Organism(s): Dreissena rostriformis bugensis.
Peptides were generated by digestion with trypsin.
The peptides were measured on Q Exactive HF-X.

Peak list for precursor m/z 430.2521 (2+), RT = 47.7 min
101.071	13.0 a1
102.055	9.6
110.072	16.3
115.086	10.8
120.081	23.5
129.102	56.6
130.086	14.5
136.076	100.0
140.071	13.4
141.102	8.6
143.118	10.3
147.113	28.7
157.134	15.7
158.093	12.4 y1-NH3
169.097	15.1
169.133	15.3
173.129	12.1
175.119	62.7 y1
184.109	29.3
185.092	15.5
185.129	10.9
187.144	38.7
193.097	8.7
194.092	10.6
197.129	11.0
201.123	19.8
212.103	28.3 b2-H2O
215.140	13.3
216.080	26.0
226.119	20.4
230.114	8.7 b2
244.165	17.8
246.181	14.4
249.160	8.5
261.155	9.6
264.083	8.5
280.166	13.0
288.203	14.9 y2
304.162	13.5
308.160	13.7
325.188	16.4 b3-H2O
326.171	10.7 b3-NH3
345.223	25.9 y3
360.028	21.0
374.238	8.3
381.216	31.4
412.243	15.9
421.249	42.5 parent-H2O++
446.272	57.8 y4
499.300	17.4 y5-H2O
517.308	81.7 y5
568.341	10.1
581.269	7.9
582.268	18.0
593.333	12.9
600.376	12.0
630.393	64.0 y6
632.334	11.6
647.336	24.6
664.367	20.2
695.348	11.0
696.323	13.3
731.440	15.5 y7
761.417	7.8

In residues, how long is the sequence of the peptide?
It contains 8 residues.

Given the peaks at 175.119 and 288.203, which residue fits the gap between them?
Gap of 113.084 observed, consistent with residue mass 113.084 for leucine or isoleucine (L/I).

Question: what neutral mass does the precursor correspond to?
In daltons, 858.490, from (m/z − 1.00728) × 2.

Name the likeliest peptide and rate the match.
QTLATGLR
Estimated confidence: 99%

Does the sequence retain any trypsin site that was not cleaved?
There are none.

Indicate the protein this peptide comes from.
Delta-1-pyrroline-5-carboxylate synthase (DPMN_165138, A0A9D4EWJ9, Dreissena polymorpha), residues 458 to 465.

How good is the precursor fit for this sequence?
Theory gives m/z 430.2534; the error is then -3.1 ppm.